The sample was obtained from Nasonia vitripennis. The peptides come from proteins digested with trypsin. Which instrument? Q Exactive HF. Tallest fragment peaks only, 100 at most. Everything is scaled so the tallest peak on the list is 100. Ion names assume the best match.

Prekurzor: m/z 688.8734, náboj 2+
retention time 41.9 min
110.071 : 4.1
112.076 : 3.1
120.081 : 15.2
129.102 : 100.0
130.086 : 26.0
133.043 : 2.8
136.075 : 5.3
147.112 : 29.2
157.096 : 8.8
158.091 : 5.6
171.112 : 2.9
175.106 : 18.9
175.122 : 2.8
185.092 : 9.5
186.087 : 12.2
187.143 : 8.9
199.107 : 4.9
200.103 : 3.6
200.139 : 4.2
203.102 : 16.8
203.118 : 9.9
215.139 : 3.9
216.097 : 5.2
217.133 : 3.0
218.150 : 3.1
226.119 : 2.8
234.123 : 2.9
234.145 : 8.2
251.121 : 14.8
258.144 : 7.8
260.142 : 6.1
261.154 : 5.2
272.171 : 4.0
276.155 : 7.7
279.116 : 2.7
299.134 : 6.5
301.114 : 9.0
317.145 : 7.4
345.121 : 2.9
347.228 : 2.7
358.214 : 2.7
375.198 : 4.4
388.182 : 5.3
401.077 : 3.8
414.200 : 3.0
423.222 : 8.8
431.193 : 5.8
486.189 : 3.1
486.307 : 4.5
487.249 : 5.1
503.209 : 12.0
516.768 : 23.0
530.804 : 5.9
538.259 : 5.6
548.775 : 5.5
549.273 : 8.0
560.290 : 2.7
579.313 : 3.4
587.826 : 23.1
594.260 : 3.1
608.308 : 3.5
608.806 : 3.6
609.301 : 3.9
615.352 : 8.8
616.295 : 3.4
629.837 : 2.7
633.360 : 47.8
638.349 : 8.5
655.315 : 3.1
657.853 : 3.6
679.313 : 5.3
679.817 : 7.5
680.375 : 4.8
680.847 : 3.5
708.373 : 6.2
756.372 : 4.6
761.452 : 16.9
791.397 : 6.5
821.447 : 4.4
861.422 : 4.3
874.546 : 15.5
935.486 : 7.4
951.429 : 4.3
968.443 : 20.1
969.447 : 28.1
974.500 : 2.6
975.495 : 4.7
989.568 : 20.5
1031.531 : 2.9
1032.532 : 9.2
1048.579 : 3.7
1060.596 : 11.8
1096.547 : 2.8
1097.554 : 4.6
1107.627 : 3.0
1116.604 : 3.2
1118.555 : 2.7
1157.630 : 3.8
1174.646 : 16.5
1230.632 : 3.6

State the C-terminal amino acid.
Lysine, symbol K.

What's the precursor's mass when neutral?
Evaluating 2 × (m/z − 1.00728) gives 1375.732 Da.

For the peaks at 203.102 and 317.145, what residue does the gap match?
Peak-to-peak difference 114.043; matches asparagine (N), residue mass 114.043.

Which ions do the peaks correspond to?
y1+ +K = 147.112, y2+ +E = 276.155, y3+ +F = 423.222, y5+ +PL = 633.360, y6+ +K = 761.452, y7+ +I = 874.546, y8+ +D = 989.568, y9+ +A = 1060.596, y9++ = 530.804, y10+ +N = 1174.646, y10++ = 587.826, y11++ +T = 638.349, b2+ +TT = 203.102, b3+ +N = 317.145, b4+ +A = 388.182, b5+ +D = 503.209, b6+ +I = 616.295, b11+ = 1230.632, y1-H2O+ = 129.102, y1-NH3+ = 130.086, y2-H2O+ = 258.144, y5-H2O+ = 615.352, y10-NH3++ = 579.313, y11-NH3++ = 629.837, b2-H2O+ = 185.092, b3-H2O+ = 299.134, a2+ = 175.106, internal NA-CO = 158.091, internal NA = 186.087, internal TN = 216.097, internal NAD = 301.114, internal PLF = 358.214, internal NADI = 414.200, internal KPLF = 486.307, F immonium = 120.081

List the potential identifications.
1. TTNADIKPLFEK - confident
Looks chimeric with: FMKPDFAYNNK (2+, m/z 687.83): y2+ = 261.154, b2+ = 279.116, y3+ = 375.198, y4+ = 538.259, y5+ = 609.301, y8+ = 968.443, y9+ = 1096.547